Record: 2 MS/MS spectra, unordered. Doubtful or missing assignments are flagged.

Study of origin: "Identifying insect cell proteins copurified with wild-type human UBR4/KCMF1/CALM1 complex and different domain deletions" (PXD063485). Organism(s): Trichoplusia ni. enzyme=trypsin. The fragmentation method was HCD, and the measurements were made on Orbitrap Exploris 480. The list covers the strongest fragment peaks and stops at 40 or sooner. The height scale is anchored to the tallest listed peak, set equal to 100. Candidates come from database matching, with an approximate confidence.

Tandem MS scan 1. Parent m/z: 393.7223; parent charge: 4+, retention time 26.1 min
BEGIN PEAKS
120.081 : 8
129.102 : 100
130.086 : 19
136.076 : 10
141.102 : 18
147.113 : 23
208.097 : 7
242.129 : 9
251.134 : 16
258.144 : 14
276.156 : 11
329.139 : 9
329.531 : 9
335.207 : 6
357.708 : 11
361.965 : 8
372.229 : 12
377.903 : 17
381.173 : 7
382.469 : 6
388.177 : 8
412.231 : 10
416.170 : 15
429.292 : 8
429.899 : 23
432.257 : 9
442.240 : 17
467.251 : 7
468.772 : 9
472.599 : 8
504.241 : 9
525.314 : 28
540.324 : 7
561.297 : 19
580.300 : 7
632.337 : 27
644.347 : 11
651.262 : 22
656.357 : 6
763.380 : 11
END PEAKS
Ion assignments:
147.113 y1
432.257 y3
561.297 y4
632.337 y5
763.380 y6
644.347 y11(2+)
429.899 y11(3+)
472.599 y12(3+)
130.086 y1-17
129.102 a1
412.231 PRSA internal
525.314 PRSAL internal
656.357 PRSALM internal
Peptide call: [+57.0215]-VKPRSALMAEERK
Certainty: favoured, 80%
Runners-up: VK[+57.0215]PRSALMAEERK - outside chance, 5%
Positional isomers that this scan does not fully resolve.
Observed mass: 1570.860 Da

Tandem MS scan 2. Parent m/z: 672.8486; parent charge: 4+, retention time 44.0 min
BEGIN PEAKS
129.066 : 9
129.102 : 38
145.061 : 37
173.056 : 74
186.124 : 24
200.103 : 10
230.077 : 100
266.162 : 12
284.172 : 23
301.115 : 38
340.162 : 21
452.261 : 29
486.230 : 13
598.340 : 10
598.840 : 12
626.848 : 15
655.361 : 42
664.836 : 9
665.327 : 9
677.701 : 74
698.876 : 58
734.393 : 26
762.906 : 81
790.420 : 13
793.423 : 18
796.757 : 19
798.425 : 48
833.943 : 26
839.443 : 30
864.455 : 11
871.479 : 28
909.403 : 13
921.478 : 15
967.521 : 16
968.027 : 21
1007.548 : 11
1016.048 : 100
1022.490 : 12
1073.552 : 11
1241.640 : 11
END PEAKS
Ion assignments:
284.172 y2
452.261 y4
871.479 y8
598.340 y11(2+)
626.848 y12(2+)
655.361 y13(2+)
698.876 y14(2+)
734.393 y15(2+)
762.906 y16(2+)
798.425 y17(2+)
833.943 y18(2+)
967.521 y21(2+)
1016.048 y22(2+)
677.701 y22(3+)
796.757 y26(3+)
839.443 y28(3+)
173.056 b1
230.077 b2
301.115 b3
909.403 b10
1022.490 b11
129.102 y1-18
266.162 y2-18
145.061 a1
129.066 GA internal
186.124 GK internal
200.103 AAG internal
598.840 y11(2+) M+1
968.027 y21(2+) M+1
Peptide call: [+43.0058]-EGAGDGKPPGLAAGASGGPARPPPQPAHK
Certainty: probable, 90%
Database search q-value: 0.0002; Observed mass: 2687.365 Da